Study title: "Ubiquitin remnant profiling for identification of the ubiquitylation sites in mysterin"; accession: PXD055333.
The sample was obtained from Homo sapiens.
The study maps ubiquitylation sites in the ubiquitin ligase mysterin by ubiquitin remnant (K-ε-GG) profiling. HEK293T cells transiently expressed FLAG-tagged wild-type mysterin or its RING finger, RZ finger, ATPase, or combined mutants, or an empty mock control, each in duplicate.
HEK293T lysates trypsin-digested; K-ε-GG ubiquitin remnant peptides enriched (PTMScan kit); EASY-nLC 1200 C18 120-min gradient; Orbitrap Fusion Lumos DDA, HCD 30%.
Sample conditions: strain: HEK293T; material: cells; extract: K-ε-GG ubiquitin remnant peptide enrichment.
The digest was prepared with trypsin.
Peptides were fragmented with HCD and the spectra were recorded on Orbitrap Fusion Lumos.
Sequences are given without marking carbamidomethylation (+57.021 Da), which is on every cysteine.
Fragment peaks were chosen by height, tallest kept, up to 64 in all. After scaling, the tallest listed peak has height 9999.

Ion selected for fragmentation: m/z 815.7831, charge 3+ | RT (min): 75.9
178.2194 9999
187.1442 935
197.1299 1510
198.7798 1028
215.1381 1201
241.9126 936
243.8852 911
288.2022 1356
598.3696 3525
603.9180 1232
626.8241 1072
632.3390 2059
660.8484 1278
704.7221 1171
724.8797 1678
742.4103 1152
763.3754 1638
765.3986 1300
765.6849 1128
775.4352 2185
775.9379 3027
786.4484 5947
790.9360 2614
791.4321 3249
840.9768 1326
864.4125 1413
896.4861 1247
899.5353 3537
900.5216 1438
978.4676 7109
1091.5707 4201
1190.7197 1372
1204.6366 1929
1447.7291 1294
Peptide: LLSK(gg)EPNPPIDEVISTPGVVAR, possible
Precursor neutral mass: 2444.327 Da
Peak annotations: y6 (598.3696), b13-NH3^2 (765.3986), y15^2 (775.4352), y15^2 iso1 (775.9379), y8 (786.4484), b7 (896.4861), y9 (899.5353)